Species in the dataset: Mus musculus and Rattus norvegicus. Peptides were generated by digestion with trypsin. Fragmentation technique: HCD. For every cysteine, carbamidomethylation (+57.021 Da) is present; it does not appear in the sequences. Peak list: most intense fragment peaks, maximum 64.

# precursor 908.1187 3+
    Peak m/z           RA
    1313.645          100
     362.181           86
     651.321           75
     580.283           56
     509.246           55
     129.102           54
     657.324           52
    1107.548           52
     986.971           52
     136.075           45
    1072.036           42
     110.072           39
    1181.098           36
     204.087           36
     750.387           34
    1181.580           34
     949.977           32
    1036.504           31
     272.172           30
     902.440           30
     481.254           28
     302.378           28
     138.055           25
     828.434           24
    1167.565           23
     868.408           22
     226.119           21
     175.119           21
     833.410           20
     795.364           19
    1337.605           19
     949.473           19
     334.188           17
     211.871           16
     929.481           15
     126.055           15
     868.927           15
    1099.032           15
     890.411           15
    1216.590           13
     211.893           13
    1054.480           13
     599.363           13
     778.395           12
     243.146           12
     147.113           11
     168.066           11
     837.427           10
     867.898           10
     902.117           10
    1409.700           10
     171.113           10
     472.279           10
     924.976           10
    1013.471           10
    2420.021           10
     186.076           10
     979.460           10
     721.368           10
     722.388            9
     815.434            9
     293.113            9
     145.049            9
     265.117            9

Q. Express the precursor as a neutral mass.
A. 2721.334 Da [(m/z − 1.00728) × 3].

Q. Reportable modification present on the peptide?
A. Yes, the peptide bears cyclisation to pyroglutamate on the N-terminus.

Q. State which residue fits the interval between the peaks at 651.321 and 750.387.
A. gap=99.066; residue=valine (V); residue mass=99.068

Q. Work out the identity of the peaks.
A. y1 at 175.119 | y2 at 272.172 | y5 at 599.363 | y7 at 815.434 | y8 at 929.481 | y11 at 1216.590 | y12 at 1313.645 | y12²⁺ at 657.324 | y13²⁺ at 721.368 | y14²⁺ at 778.395 | y18²⁺ at 986.971 | y19²⁺ at 1036.504 | y20²⁺ at 1072.036 | y21²⁺ at 1107.548 | y22²⁺ at 1181.098 | y23³⁺ at 833.410 | b3 at 362.181 | b4 at 509.246 | b5 at 580.283 | b6 at 651.321 | b7 at 750.387 | b8 at 837.427 | b10 at 1054.480 | b11 at 1167.565 | b13 at 1409.700 | y21-NH3²⁺ at 1099.032 | b9-H2O at 979.460 | a3 at 334.188 | a4 at 481.254 | a7 at 722.388 | precursor-H2O³⁺ at 902.117 | precursor-NH3³⁺ at 902.440 | internal AV at 171.113 | internal NK at 243.146 | H immonium at 110.072 | y22²⁺ isotope at 1181.580

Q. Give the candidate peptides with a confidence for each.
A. [Gln->pyro-Glu]-QIHFAAVSCGLNKPGTENSEAQKPR
How sure: 99%